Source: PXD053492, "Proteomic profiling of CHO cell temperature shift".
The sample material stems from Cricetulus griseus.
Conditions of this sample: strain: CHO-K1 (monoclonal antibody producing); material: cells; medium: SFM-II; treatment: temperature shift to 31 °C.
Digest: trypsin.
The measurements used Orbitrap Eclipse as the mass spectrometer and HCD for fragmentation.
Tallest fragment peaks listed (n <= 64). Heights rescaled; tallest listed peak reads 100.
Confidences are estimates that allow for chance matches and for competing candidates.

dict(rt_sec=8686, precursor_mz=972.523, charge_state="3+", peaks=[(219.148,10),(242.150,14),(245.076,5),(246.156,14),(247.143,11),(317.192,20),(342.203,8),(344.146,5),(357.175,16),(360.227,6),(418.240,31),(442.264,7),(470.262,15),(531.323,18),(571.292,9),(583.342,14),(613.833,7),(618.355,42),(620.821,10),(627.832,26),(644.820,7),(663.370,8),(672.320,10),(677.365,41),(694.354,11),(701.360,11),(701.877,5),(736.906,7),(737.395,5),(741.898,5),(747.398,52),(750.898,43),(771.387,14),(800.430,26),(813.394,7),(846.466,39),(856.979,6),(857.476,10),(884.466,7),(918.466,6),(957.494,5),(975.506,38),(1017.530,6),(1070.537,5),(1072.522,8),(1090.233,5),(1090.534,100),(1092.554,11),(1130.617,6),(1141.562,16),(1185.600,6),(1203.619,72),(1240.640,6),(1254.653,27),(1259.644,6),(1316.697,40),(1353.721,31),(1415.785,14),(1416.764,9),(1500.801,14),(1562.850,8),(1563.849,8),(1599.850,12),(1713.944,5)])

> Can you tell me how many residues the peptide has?
26 amino acid residues.

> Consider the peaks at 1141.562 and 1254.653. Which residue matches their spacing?
Observed difference: 113.091. Matching residue: leucine or isoleucine (L/I). Residue mass: 113.084.

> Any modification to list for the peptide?
Nope.

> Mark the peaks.
y10	1090.534
y11	1203.619
y7	747.398
b13++	750.898
y6	618.355
b12++	677.365
y12	1316.697
y8	846.466
y9	975.506
b12	1353.721
y4	418.240
b11	1254.653
b11++	627.832
b14++	800.430
y3	317.192
y5	531.323
b10	1141.562
b3	357.175
b4	470.262
y13	1415.785
b5	583.342
b2	242.150
y2	246.156
b13	1500.801
b14	1599.850
int VF	247.143
b15++ M+1	857.476
int VF-CO	219.148
b10++	571.292
y14 M+1	1563.849
y14	1562.850
int DLI	342.203
y10-H2O	1072.522
b7	813.394
a4	442.264
y11-H2O	1185.600
int LVF	360.227
b15++	856.979
y9-H2O	957.494
int DE	245.076
b9	1070.537
b13-H2O++	741.898
int IDD	344.146

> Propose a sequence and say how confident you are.
  IQDLIDDKEALVFVLIDEVESLTAAR [99%]

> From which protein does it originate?
Pachytene checkpoint protein 2 homolog (Trip13, A0A8C2LH85), residues 236 to 261 (not unique: other genes encoding it, 1).

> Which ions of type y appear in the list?
y2, y3, y4, y5, y6, y7, y8, y9, y10, y11, y12, y13 and y14.